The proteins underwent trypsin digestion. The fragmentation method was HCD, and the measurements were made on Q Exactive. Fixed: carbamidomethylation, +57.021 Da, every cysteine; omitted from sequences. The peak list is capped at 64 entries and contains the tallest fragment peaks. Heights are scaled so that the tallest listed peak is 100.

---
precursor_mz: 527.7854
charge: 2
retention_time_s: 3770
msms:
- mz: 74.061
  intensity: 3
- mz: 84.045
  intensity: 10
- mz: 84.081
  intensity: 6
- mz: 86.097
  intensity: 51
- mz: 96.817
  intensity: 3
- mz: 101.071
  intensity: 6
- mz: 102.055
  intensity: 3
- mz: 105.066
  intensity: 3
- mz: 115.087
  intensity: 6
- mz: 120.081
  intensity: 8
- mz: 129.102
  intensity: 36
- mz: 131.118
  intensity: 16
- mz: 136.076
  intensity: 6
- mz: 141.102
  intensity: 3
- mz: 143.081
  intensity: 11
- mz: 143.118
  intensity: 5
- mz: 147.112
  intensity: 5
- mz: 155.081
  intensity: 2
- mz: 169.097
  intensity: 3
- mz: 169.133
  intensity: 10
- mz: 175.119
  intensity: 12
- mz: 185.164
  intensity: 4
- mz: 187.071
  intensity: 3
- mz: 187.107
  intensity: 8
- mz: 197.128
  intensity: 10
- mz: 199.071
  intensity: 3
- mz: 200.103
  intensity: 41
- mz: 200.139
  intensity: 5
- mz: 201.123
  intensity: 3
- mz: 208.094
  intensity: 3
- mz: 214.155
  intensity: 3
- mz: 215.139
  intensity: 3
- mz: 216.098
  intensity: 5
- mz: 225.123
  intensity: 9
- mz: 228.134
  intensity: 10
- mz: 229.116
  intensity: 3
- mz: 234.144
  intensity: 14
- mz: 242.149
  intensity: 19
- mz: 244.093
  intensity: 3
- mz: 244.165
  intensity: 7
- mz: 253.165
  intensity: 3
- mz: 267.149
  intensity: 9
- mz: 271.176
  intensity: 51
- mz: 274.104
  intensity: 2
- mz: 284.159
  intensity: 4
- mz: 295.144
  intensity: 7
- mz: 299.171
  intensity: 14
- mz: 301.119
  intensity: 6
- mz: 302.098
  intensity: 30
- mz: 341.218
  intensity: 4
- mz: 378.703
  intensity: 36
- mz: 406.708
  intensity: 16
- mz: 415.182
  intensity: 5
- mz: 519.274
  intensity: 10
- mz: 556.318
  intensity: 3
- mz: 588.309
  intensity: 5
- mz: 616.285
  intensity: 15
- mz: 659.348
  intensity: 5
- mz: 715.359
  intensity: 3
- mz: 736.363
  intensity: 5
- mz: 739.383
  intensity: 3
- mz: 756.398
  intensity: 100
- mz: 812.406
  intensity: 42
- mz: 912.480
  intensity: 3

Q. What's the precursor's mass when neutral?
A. 1053.556 Da = 2 × (m/z − 1.00728).

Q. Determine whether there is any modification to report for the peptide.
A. Negative.

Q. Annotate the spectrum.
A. {"175.119": "y1", "588.309": "y5", "659.348": "y6", "756.398": "y7", "378.703": "y7^2", "912.480": "y9", "143.081": "b2", "200.103": "b3", "299.171": "b4", "115.087": "a2", "271.176": "a4", "519.274": "p-NH3^2", "228.134": "internal-AGV", "84.045": "immonium E-H2O", "86.097": "immonium L/I", "102.055": "immonium E"}

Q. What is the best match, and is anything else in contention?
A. AAGVPAGNIER (confidence 0.99)

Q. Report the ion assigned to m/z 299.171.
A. m/z 299.171 is assigned as b4, that is, the first 4 residues (AAGV), charge 1+.